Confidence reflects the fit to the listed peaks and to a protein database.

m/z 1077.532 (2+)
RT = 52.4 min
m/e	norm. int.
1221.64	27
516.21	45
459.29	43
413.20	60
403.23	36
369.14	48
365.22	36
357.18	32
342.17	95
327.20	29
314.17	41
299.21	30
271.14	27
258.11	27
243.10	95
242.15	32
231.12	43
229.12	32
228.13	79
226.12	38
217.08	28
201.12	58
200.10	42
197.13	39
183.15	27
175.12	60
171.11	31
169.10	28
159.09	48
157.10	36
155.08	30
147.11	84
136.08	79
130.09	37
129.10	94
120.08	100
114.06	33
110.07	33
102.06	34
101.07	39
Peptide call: QAADFASLEAEYTANIGAIAK, probable
Monoisotopic mass: 2153.0641 Da; Order not fixed by the main ion series: Q1-A2, D4-E9, A10-I16, G17-A20
Fragment matches:
101.07 a1
102.06 Imm-E
120.08 Imm-F
129.10 y1-H2O
130.09 y1-NH3
136.08 Imm-Y
147.11 y1
200.10 b2
201.12 y2-NH3
242.15 internal IGA
258.11 internal AAD
271.14 b3
314.17 internal LEA
369.14 b4-NH3
459.29 y5
516.21 b5-NH3
1221.64 y12

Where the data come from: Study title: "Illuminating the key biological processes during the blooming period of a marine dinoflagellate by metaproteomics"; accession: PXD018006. Organism(s): Prorocentrum donghaiense. Conditions of this sample: material: cells (field phytoplankton); setting: coastal sea, dinoflagellate bloom area; extract: tryptic peptides, high-pH reversed-phase fraction. Proteins were proteolysed with trypsin. Tandem mass spectra were obtained on Q Exactive HF by means of HCD fragmentation.